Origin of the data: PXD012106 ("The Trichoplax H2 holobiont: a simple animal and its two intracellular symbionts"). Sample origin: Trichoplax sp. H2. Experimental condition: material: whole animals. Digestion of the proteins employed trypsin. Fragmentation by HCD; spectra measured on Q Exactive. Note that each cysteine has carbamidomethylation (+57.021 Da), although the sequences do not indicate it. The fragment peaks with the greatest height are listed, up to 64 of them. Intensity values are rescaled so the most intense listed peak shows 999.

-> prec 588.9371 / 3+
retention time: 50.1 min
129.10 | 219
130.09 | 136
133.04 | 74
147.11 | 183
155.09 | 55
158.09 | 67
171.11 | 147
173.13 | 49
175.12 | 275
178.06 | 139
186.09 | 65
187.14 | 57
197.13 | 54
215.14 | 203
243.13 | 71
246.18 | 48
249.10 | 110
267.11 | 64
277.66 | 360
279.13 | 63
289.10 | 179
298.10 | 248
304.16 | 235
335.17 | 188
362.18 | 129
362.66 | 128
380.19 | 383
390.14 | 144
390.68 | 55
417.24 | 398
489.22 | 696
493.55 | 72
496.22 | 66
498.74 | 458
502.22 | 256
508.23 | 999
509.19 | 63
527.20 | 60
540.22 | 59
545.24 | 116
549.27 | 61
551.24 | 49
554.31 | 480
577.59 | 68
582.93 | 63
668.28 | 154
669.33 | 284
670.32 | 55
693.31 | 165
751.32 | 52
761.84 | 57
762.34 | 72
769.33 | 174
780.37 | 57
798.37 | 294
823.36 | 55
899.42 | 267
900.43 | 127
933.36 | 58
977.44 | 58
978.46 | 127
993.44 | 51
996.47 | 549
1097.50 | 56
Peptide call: LEHCQTPTEDHLER
Est. probability: 99%
Mass error: -0.1 ppm
Share of listed intensity explained: 71%
Bond coverage: 13 of 13
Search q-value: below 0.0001
Observed mass: 1763.789 Da
Order not fixed by the main ion series: none
Fragment matches: 133.04 Imm-C(cam); 158.09 y1-NH3; 175.12 y1; 215.14 a2; 243.13 b2; 249.10 internal EH-H2O; 267.11 internal EH; 277.66 y4^2; 289.10 internal CQ; 298.10 internal HC; 304.16 y2; 335.17 y5^2; 362.18 b3-H2O; 380.19 b3; 390.14 internal CQT; 390.68 y6-H2O^2; 417.24 y3; 498.74 y8^2; 508.23 y12^3; 527.20 internal HCQT; 540.22 b4; 549.27 y9^2; 551.24 y13^3; 554.31 y4; 582.93 prec-H2O^3; 668.28 b5; 669.33 y5; 693.31 y11^2; 751.32 b6-H2O; 761.84 y12^2; 762.34 y12^2 13C; 769.33 b6; 780.37 y6-H2O; 798.37 y6; 899.42 y7; 978.46 y8-H2O; 996.47 y8